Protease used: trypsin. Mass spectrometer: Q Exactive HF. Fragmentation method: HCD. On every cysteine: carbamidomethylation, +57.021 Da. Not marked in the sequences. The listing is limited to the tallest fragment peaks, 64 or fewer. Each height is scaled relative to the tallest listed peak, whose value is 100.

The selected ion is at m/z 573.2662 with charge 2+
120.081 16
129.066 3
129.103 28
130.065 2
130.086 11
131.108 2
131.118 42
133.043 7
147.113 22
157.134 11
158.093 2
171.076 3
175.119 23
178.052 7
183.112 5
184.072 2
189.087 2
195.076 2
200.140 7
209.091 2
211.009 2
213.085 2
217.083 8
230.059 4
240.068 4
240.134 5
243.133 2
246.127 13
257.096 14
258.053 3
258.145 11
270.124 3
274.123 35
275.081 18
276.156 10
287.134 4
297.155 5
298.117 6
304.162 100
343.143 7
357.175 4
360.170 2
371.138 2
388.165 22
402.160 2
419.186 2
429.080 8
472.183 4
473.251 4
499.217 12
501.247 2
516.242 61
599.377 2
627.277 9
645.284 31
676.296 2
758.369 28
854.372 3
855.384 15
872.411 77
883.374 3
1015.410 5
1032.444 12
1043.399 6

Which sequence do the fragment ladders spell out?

With a charge of 2+, the precursor at m/z 573.2662 amounts to 1144.518 Da as a neutral molecule.

y series, reading in from the C-terminus, initial value water plus a proton (19.018):
y1 175.119: +156.101 = R
y2 304.162: +129.043 = E
y3 419.186: +115.024 = D
y4 516.242: +97.056 = P
y5 645.284: +129.042 = E
y6 758.369: +113.085 = L/I
y7 872.411: +114.042 = N
y8 1032.444: +160.033 = C(+57.02)
Final y -> MH+: 113.08 = L/I

Start at 1.007 (a proton) and follow the b series from the N-terminus:
b2 274.123: +273.116 = possibly C(+57.02) + L/I, or S + W (order not shown)
b3 388.165: +114.042 = N
b4 501.247: +113.082 = L/I

We match the spectrum to LCNIEPDER, calculated mass 1144.518 Da. Note that the steps do not separate L from I.

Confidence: confident
Interpreted peaks:
133.043  Imm-C(cam)
158.093  y1-NH3
175.119  y1
213.085  int PD
243.133  int IE
246.127  a2
274.123  b2
275.081  int CN
287.134  y2-NH3
304.162  y2
357.175  int NIE
360.170  a3
371.138  b3-NH3
388.165  b3
402.160  y3-NH3
419.186  y3
473.251  a4
499.217  y4-NH3
501.247  b4
516.242  y4
627.277  y5-H2O
645.284  y5
758.369  y6
855.384  y7-NH3
872.411  y7
1015.410  y8-NH3
1032.444  y8